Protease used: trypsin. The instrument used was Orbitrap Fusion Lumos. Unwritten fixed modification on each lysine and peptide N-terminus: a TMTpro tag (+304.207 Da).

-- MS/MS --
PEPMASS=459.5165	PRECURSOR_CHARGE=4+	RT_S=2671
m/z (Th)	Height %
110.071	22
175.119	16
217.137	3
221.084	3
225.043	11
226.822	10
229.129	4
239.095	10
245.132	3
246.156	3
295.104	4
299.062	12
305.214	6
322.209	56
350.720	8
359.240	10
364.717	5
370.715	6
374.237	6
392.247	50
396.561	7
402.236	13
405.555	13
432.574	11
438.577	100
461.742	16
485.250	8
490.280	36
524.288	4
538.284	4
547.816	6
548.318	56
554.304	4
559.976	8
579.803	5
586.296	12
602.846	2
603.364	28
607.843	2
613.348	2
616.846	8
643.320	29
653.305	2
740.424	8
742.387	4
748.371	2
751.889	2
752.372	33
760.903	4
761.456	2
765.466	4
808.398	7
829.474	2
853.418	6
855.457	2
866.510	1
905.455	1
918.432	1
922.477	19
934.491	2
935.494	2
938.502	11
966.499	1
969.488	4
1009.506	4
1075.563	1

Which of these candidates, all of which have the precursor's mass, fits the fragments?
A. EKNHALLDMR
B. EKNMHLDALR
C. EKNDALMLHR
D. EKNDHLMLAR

The answer is D, EKNDHLMLAR. In terms of matched b and y ions, the counts are 4 for A, 5 for B, 7 for C and 12 for D.

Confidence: 99%
Labelled peaks: 175.119 is y1 +R, 246.156 is y2 +A, 359.240 is y3 +L, 490.280 is y4 +M, 603.364 is y5 +L, 740.424 is y6 +H, 370.715 is y6^2+, 855.457 is y7 +D, 969.488 is y8 +N, 485.250 is y8^2+, 548.318 is b4^2+, 616.846 is b5^2+ +H, 229.129 is y2-17, 607.843 is b5-18^2+, 110.071 is imm H, 305.214 is tag ion